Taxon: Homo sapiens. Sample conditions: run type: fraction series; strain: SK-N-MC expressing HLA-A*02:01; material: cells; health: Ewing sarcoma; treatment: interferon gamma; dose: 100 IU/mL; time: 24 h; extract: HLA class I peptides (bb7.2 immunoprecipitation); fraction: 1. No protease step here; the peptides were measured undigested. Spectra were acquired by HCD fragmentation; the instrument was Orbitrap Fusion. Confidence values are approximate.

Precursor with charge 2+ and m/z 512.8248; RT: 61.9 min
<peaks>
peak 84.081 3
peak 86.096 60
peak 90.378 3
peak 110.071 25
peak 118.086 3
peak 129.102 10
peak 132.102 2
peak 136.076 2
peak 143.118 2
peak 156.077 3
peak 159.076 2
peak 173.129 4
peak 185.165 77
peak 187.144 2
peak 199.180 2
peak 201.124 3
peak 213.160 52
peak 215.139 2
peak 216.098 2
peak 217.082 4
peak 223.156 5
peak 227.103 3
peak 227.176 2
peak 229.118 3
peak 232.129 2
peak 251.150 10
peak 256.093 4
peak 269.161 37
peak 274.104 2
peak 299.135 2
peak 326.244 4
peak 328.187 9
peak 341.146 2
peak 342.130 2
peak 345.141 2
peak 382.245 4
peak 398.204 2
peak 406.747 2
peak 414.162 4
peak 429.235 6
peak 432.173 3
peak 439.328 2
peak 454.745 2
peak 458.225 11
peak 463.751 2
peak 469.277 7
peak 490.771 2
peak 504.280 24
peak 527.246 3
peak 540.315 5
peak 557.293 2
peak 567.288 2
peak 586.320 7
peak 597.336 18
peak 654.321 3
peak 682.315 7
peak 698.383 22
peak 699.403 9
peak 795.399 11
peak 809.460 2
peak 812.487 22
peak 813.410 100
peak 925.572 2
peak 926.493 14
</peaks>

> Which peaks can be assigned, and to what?
y1 118.086
y2 232.129
y4 458.225
y5 586.320
y6 699.403
y7 812.487
y7²⁺ 406.747
y8 925.572
b2 213.160
b3 326.244
b4 439.328
a2 185.165
internal PEN 341.146
imm. K-NH3 84.081
imm. L/I 86.096

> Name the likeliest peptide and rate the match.
VLLLKPENV
Confidence: almost certain, 99%
Further peaks fit a co-eluting peptide: VLDTGASIHL, charge 2, m/z 513.29; its peaks: y1 132.102, y2 269.161, b3 328.187, y3 382.245, b4 429.235, y4 469.277, y5 540.315, b6 557.293, y6 597.336, y7 698.383, y8 813.410, y9 926.493